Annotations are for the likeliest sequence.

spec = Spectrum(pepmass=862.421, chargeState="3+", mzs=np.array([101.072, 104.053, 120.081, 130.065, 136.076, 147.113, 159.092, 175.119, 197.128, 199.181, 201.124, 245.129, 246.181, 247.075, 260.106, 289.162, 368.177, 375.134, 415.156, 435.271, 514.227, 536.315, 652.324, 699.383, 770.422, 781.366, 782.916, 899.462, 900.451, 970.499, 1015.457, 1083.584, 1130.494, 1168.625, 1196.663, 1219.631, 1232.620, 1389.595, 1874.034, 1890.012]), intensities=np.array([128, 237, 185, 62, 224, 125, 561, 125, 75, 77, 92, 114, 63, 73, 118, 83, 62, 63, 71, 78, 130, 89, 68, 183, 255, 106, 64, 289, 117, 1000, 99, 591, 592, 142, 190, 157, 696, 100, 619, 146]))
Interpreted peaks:
- 175.119: y1 +R
- 435.271: y3 +FL
- 536.315: y4 +T
- 699.383: y5 +Y
- 770.422: y6 +A
- 899.462: y7 +E
- 970.499: y8 +A
- 1083.584: y9 +I
- 1196.663: y10 +L
- 368.177: b3 +MVH
- 652.324: b6 +NGI
- 781.366: b7 +E
- 1130.494: b10 +YAD
- 1389.595: b12 +MQ
- 247.075: int(DM)
- 260.106: int(MQ)
- 375.134: int(DMQ)
- 101.072: imm. Q
- 104.053: imm. M
- 120.081: imm. F
- 136.076: imm. Y
Assignment: MVHNGIEYADMQLIAEAYTFLR
Chance of being right: 99%
PTMs: none; Calculated mass: 2584.2454 Da; Intensity explained: 58%; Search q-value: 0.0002; Neutral mass: 2584.241 Da; Order taken from the database: M1-H3, N4-I6, Y8-D10, M11-Q12, F20-L21

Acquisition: The biological material was derived from Bacillus subtilis subsp. subtilis str. 168. Conditions of this sample: strain: 168. Protease for the digest: trypsin. Note that the instrument was Q Exactive.